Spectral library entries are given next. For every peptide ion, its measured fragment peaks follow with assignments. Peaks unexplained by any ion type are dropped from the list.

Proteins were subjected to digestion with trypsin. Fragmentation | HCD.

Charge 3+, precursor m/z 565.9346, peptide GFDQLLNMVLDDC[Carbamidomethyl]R
- {120.08, 74%} = imm. F
- {175.12, 9%} = y1
- {177.10, 29%} = a2
- {205.10, 9%} = b2
- {318.12, 7%} = y2-NH3
- {320.12, 5%} = b3
- {335.15, 86%} = y2
- {357.18, 8%} = int. DQL
- {450.18, 28%} = y3
- {561.27, 7%} = b5
- {678.29, 100%} = y5
- {777.36, 25%} = y6
- {908.39, 9%} = y7
- {919.43, 9%} = b8
- {1022.45, 7%} = y8
Probability: 0.99

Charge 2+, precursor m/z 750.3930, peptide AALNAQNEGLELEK
- {115.09, 49%} = a2
- {129.10, 61%} = y1-H2O
- {130.09, 42%} = y1-NH3
- {143.08, 100%} = b2
- {147.11, 89%} = y1
- {256.17, 29%} = b3
- {258.15, 28%} = y2-H2O
- {276.16, 30%} = y2
- {299.17, 29%} = int. ALN
- {353.18, 21%} = b4-NH3
- {370.21, 22%} = b4
- {389.24, 29%} = y3
- {424.22, 20%} = b5-NH3
- {518.28, 47%} = y4
- {688.39, 45%} = y6
- {817.43, 29%} = y7
- {931.47, 57%} = y8
- {1042.50, 35%} = y9-NH3
- {1059.51, 38%} = y9
- {1130.58, 60%} = y10
- {1244.59, 38%} = y11
Probability: 0.99

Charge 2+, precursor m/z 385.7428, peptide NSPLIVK
- {60.05, 8%} = imm. S
- {70.07, 15%} = imm. P
- {72.08, 39%} = imm. V
- {84.08, 15%} = imm. K-NH3
- {86.10, 100%} = imm. L/I
- {87.06, 14%} = a1
- {129.10, 17%} = y1-H2O
- {130.09, 14%} = y1-NH3
- {147.11, 24%} = y1
- {174.09, 14%} = a2
- {202.08, 6%} = b2
- {246.18, 8%} = y2
- {285.20, 6%} = y5^2+
- {324.23, 7%} = int. PLI
- {359.27, 5%} = y3
- {472.35, 6%} = y4
- {569.40, 7%} = y5
Probability: 0.99